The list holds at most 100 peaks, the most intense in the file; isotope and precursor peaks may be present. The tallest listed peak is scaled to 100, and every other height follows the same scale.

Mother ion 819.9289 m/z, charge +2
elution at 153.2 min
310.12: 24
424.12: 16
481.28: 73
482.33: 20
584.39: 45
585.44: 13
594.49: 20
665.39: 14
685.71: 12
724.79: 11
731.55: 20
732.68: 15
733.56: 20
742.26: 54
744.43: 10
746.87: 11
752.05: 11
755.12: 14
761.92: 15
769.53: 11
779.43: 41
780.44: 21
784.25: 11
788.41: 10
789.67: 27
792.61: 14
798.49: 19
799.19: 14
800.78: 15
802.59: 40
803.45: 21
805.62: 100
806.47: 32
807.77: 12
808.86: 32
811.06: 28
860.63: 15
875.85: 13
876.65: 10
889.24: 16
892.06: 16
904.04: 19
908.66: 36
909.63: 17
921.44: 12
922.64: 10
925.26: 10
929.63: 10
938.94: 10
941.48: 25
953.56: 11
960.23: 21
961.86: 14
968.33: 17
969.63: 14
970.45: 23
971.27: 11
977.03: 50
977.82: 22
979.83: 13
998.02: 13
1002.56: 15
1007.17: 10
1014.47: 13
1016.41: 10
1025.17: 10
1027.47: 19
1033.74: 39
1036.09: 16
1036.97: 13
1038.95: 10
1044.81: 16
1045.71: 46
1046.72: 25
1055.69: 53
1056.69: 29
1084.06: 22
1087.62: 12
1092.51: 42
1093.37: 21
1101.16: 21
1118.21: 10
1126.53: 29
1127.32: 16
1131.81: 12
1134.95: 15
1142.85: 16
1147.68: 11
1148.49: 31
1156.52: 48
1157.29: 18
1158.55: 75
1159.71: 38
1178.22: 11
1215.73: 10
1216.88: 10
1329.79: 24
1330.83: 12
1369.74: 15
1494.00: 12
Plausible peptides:
- [+43.0058]-IISNLFENALGNYK	90%
Monoisotopic mass: 1637.8413 Da | Mass error: +1.2 ppm | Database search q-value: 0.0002 | Protein match: Flagellar motor switch protein FliM (fliM, P23453) | Protein positions: 153-166 | Organism: Bacillus subtilis | Measured neutral mass: 1637.843 Da
Annotated peaks: y2 (310.12), y3 (424.12), y4 (481.28), y4 iso1 (482.33), b5 (584.39), b5 iso1 (585.44), y5 (594.49), y6 (665.39), y12++ (685.71), b6 (731.55), y13++ (742.26), y7 (779.43), y7 iso1 (780.44), p-H2O++ (811.06), b7 (860.63), y8 (908.66), y8 iso1 (909.63), b9 (1045.71), b9 iso1 (1046.72), y9 (1055.69), y9 iso1 (1056.69), b10 (1158.55), b10 iso1 (1159.71), b11 (1215.73), b12 (1329.79), b12 iso1 (1330.83), y12 (1369.74)

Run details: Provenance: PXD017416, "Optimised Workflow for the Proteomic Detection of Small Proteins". Sample origin: Bacillus subtilis subsp. subtilis str. 168. Sample conditions: strain: 168 trp+; material: cells; extract: Lys-C digest; method: LTQ Orbitrap Elite, CID. Fragmentation: CID. Low-resolution MS/MS; allow 0.5 m/z on fragment masses.